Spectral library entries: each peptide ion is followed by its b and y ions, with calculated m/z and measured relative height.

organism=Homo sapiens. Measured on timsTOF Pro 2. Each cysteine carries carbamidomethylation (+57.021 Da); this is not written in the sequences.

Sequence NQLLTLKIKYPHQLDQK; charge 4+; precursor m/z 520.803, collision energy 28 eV
	275.171; 1000 = y_2
	384.704; 653 = y_6²⁺
	390.198; 381 = y_3
	433.230; 609 = y_7²⁺
	469.277; 322 = b_4
	503.282; 495 = y_4
	514.762; 594 = y_8²⁺
	578.809; 465 = y_9²⁺
	631.341; 515 = y_5
	635.351; 901 = y_10²⁺
	755.941; 188 = y_12²⁺
	768.400; 252 = y_6
	806.464; 762 = y_13²⁺
	863.007; 312 = y_14²⁺
	865.453; 569 = y_7
	1028.516; 188 = y_8

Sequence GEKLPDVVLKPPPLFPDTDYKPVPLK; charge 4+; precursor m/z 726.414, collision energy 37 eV
	341.237; 381 = y_6²⁺
	357.250; 391 = y_3
	419.737; 446 = b_8²⁺
	422.768; 414 = y_7²⁺
	428.250; 606 = b_4
	480.282; 410 = y_8²⁺
	530.805; 401 = y_9²⁺
	540.327; 381 = b_10²⁺
	553.371; 260 = y_5
	636.845; 1000 = y_11²⁺
	637.379; 228 = b_12²⁺
	640.330; 196 = b_6
	681.466; 157 = y_6
	710.380; 35 = y_12²⁺
	739.398; 343 = b_7
	742.448; 272 = b_14²⁺
	815.448; 263 = y_14²⁺
	838.467; 372 = b_8
	844.529; 298 = y_7
	863.974; 221 = y_15²⁺
	864.508; 343 = b_16²⁺
	912.501; 250 = y_16²⁺
	951.551; 289 = b_9
	976.548; 423 = y_17²⁺
	1030.059; 215 = b_19²⁺
	1060.604; 237 = y_9
	1079.646; 131 = b_10
	1175.638; 321 = b_21²⁺
	1272.683; 397 = y_11
	1273.699; 292 = b_23²⁺
	1419.752; 160 = y_12
	1630.957; 196 = b_15

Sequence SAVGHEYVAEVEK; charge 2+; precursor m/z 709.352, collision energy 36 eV
	258.145; 730 = b_3
	276.155; 823 = y_2
	375.224; 468 = y_3
	452.225; 1000 = b_5
	504.266; 879 = y_4
	575.304; 887 = y_5
	581.268; 745 = b_6
	674.372; 667 = y_6
	744.331; 347 = b_7
	837.435; 681 = y_7
	843.400; 958 = b_8
	966.478; 319 = y_8
	1043.479; 901 = b_10
	1103.537; 489 = y_9
	1142.548; 206 = b_11
	1160.558; 404 = y_10
	1259.627; 404 = y_11

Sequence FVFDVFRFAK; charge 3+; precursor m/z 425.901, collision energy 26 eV
	365.218; 938 = y_3
	441.745; 1000 = y_7²⁺
	509.239; 715 = b_4
	515.279; 977 = y_8²⁺
	668.388; 362 = y_5
	767.456; 708 = y_6
	882.483; 646 = y_7

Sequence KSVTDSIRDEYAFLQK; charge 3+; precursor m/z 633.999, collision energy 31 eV
	216.134; 724 = b_2
	275.171; 581 = y_2
	501.764; 767 = b_9²⁺
	535.324; 376 = y_4
	606.361; 171 = y_5
	618.309; 490 = b_6
	647.817; 481 = b_11²⁺
	683.336; 409 = b_12²⁺
	685.359; 519 = y_11²⁺
	756.870; 853 = b_13²⁺
	769.424; 338 = y_6
	793.396; 810 = y_13²⁺
	813.412; 424 = b_14²⁺
	842.931; 933 = y_14²⁺
	877.441; 352 = b_15²⁺
	886.447; 1000 = y_15²⁺
	887.495; 438 = b_8
	1282.679; 119 = y_10

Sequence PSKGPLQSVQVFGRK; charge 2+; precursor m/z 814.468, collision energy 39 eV
	313.187; 826 = b_3
	507.304; 500 = y_4
	580.345; 311 = b_6
	606.372; 333 = y_5
	708.404; 1000 = b_7
	734.431; 644 = y_6
	795.436; 689 = b_8
	833.499; 424 = y_7
	894.504; 364 = b_9
	920.531; 371 = y_8
	1048.590; 485 = y_9
	1121.631; 886 = b_11
	1161.674; 477 = y_10
	1258.727; 303 = y_11
	1315.748; 402 = y_12

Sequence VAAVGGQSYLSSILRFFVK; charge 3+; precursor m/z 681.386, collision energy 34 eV
	242.150; 151 = b_3
	341.218; 222 = b_4
	393.250; 292 = y_3
	505.313; 405 = y_8²⁺
	540.318; 201 = y_4
	583.320; 251 = b_7
	605.371; 379 = y_10²⁺
	686.903; 193 = y_11²⁺
	696.419; 204 = y_5
	730.419; 298 = y_12²⁺
	794.448; 193 = y_13²⁺
	809.503; 151 = y_6
	822.959; 300 = y_14²⁺
	825.454; 162 = b_16²⁺
	851.470; 1000 = y_15²⁺
	901.004; 259 = y_16²⁺
	922.587; 81 = y_7
	936.523; 459 = y_17²⁺
	972.041; 198 = y_18²⁺
	1009.619; 264 = y_8
	1096.651; 201 = y_9
	1209.735; 133 = y_10
	1372.799; 188 = y_11
	1459.831; 123 = y_12

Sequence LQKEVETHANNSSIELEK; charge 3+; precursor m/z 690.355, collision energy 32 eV
	499.287; 509 = b_4
	518.282; 538 = y_4
	575.796; 708 = b_10²⁺
	598.356; 409 = b_5
	671.833; 661 = y_12²⁺
	719.850; 825 = b_13²⁺
	727.398; 222 = b_6
	736.355; 1000 = y_13²⁺
	776.392; 684 = b_14²⁺
	805.430; 433 = y_7
	828.446; 485 = b_7
	840.913; 631 = b_15²⁺
	850.410; 275 = y_15²⁺
	914.458; 959 = y_16²⁺
	1033.516; 509 = y_9
	1104.553; 310 = y_10

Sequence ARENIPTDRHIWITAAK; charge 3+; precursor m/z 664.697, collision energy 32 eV
	289.187; 513 = y_3
	390.235; 786 = y_4
	503.319; 409 = y_5
	527.275; 675 = b_9²⁺
	584.315; 766 = b_5
	595.805; 500 = b_10²⁺
	801.929; 532 = b_13²⁺
	852.452; 318 = b_14²⁺
	887.971; 1000 = b_15²⁺
	897.442; 760 = b_8
	923.490; 513 = b_16²⁺
	939.541; 578 = y_8

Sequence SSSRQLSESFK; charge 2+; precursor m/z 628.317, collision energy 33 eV
	294.181; 530 = y_2
	381.213; 488 = y_3
	510.256; 404 = y_4
	546.263; 1000 = b_5
	597.288; 548 = y_5
	659.347; 410 = b_6
	746.379; 771 = b_7
	838.430; 843 = y_7
	875.422; 675 = b_8
	962.454; 301 = b_9
	1081.564; 482 = y_9
	1109.522; 928 = b_10

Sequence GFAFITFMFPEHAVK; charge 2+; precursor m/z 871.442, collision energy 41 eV
	205.097; 767 = b_2
	276.134; 577 = b_3
	423.203; 497 = b_4
	454.277; 356 = y_4
	536.287; 558 = b_5
	583.320; 840 = y_5
	637.334; 564 = b_6
	680.373; 1000 = y_6
	784.403; 460 = b_7
	827.441; 448 = y_7
	958.482; 742 = y_8
	1062.512; 442 = b_9
	1105.550; 294 = y_9
	1206.598; 736 = y_10
	1319.682; 362 = y_11
	1466.750; 288 = y_12

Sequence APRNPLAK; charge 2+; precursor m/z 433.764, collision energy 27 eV
	218.150; 317 = y_2
	325.198; 339 = b_3
	331.234; 478 = y_3
	428.287; 447 = y_4
	439.241; 447 = b_4
	536.294; 353 = b_5
	649.378; 1000 = b_6
	720.415; 794 = b_7